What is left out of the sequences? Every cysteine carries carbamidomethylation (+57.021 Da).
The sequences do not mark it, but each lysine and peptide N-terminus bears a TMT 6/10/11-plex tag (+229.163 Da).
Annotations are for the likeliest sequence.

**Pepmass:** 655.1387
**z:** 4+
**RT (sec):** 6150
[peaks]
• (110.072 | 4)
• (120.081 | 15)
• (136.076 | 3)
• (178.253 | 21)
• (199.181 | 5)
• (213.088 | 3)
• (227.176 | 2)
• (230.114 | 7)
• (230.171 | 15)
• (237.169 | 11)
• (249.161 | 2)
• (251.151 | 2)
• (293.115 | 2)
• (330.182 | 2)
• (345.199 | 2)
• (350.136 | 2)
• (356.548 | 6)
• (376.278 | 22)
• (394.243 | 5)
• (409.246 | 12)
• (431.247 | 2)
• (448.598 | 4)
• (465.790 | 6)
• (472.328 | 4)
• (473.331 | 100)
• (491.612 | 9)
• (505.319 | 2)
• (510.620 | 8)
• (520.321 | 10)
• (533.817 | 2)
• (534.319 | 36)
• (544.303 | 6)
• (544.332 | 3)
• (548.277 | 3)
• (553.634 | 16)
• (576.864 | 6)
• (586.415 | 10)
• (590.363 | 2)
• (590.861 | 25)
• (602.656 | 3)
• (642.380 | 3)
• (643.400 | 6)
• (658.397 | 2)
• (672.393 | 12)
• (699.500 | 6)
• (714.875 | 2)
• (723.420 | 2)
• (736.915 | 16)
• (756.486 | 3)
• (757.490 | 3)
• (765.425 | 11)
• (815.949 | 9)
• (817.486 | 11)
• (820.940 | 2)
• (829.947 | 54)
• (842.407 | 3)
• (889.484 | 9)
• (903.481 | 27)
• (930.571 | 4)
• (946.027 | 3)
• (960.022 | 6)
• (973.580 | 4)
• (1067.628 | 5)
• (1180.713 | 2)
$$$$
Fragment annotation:
y(2): 473.33
b(10)^2: 829.95
b(5)^2: 534.32
b(11)^2: 903.48
b(6)^2: 590.86
y(1): 376.28
b(8)^2: 736.92
b(10)^3: 553.63
imm F: 120.08
cleaved tag: 230.17
b(7)^2: 672.39
b(3)^2: 409.25
b(3): 817.49
b(9)^2: 765.43
y(2)^2: 237.17
y(3): 586.42
b(8)^3: 491.61
b(9)^3: 510.62
b(4)^2: 465.79
b(12)^2: 960.02
b(5)^3: 356.55
y(4): 699.50
b(6)^3: 394.24
internal-II-CO: 199.18
b(5): 1067.63
b(4): 930.57
b(7)^3: 448.60
imm H: 110.07
b(11)^3: 602.66
imm Y: 136.08
b(6): 1180.71
b(10)-H2O^2: 820.94
b(1): 345.20
internal-IH: 251.15
internal-YE: 293.12
internal-YEG: 350.14
internal-II: 227.18
Interpretation: DKDIHLYEGEFIIIPK
Confidence: 99%
Other possibilities: none in contention
Chemical formula: C115[13C]12H200N23[15N]3O32; Monoisotopic mass: 2616.5136 Da; Precursor error: +4.6 ppm; Bond coverage: 14 of 15; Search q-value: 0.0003; Protein's organism: Desulfitobacterium hafniense; Stretches of unproven order: K2-D3

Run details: The sample was sourced from Desulfitobacterium hafniense DCB-2. Proteins were subjected to digestion with trypsin. The instrument in this experiment was Orbitrap Fusion Lumos; ions were fragmented by HCD.